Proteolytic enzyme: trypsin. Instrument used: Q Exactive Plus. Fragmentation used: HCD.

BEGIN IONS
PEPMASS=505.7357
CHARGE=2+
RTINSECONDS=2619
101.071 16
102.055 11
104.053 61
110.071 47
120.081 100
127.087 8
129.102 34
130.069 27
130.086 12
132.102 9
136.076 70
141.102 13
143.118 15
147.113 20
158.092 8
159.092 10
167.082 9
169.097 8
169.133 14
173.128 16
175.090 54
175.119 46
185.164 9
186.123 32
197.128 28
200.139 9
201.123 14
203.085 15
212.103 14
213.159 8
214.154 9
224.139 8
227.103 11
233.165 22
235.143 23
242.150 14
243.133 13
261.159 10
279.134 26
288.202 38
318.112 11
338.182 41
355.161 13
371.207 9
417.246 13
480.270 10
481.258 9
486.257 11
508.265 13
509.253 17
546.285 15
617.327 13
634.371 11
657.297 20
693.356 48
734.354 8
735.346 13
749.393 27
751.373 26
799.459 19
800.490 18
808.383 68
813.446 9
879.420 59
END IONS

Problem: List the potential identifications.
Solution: {"MADFEELR": "confident"}

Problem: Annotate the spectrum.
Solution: 102.055 -> imm(E), 104.053 -> imm(M), 120.081 -> imm(F), 158.092 -> y1-NH3, 175.090 -> a2, 175.119 -> y1, 203.085 -> b2, 243.133 -> int. EL, 288.202 -> y2, 318.112 -> b3, 417.246 -> y3, 546.285 -> y4, 693.356 -> y5, 808.383 -> y6, 879.420 -> y7

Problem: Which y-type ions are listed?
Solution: y1, y2, y3, y4, y5, y6 and y7.